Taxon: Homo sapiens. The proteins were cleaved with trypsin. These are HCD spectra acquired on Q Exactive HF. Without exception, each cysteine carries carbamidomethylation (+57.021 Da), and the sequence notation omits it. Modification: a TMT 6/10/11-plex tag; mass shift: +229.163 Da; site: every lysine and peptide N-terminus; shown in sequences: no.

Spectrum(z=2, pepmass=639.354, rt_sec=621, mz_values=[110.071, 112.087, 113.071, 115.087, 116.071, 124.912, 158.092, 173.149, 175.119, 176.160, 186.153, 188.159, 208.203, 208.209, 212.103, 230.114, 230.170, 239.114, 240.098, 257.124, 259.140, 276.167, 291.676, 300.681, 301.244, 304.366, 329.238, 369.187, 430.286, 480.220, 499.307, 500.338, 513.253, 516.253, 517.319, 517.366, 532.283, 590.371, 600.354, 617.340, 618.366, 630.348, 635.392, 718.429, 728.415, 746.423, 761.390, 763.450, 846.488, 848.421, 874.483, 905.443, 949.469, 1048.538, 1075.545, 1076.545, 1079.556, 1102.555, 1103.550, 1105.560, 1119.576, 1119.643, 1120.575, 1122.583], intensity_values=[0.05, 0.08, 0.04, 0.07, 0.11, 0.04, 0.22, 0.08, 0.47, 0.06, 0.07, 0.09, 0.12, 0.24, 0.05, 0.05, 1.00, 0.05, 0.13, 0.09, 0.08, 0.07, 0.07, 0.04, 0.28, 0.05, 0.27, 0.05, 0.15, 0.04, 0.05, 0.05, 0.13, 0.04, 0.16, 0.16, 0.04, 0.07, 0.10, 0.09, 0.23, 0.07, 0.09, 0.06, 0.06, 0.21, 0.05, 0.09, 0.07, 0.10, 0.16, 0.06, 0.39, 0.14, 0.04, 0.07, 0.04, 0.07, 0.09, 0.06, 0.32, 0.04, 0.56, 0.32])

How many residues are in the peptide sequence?
Residue count: 9.

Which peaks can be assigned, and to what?
m/z 230.170: intact tag
m/z 175.119: y1
m/z 949.469: y8
m/z 301.244: a1
m/z 329.238: b1
m/z 618.366: b4
m/z 158.092: y1-NH3
m/z 746.423: b5
m/z 517.319: b3
m/z 874.483: b6
m/z 430.286: b2
m/z 848.421: y7
m/z 600.354: b4-H2O
m/z 112.087: imm R-NH3
m/z 259.140: y2-NH3
m/z 276.167: y2
m/z 590.371: a4
m/z 630.348: precursor-H2O 2+
m/z 846.488: a6
m/z 728.415: b5-H2O
m/z 718.429: a5
m/z 761.390: y6
m/z 499.307: b3-H2O
m/z 532.283: y4

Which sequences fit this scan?
VTSTQQQTR
Conf.: near certain
Competing matches: none

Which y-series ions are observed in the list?
y1, y2, y4, y6, y7 and y8.